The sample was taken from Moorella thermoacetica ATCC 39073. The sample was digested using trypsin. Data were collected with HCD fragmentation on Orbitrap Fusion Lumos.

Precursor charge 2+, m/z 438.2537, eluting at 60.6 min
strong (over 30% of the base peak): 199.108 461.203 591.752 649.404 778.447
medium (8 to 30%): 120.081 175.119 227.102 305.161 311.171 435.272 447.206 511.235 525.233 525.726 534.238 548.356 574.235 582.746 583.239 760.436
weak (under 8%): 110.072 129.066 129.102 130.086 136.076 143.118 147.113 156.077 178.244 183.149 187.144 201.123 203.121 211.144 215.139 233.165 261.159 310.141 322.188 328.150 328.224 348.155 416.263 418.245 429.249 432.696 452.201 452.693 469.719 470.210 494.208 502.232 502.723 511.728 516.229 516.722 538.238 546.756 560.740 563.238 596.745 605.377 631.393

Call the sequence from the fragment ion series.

The neutral mass calculated from the precursor m/z 438.2537 and charge 2+ is 874.493 Da.

y ladder, starting at 19.018 for water plus a proton, read from the C-terminus:
y1 175.119: +156.101 = R
y2 322.188: +147.069 = F
y3 435.272: +113.084 = L/I
y4 548.356: +113.084 = L/I
y5 649.404: +101.048 = T
y6 778.447: +129.043 = E
Intact peptide (MH+) less the final y ion: 97.05 = P

b series, read from the N-terminus, beginning at a proton (1.007):
b2 227.102: +226.095 = possibly E + P (order not shown)
b3 328.150: +101.048 = T

Matched peptide: PETILFR. Calculated mass: 874.491 Da. The ladders do not distinguish L from I.

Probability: 99%
Assigned peaks: 120.081 immonium F; 175.119 y1; 187.144 internal TI-CO; 199.108 a2; 215.139 internal TI; 227.102 b2; 233.165 internal LF-CO; 261.159 internal LF; 305.161 y2-NH3; 310.141 b3-H2O; 322.188 y2; 328.150 b3; 328.224 internal TIL; 418.245 y3-NH3; 429.249 prec-H2O^2; 435.272 y3; 548.356 y4; 631.393 y5-H2O; 649.404 y5; 760.436 y6-H2O; 778.447 y6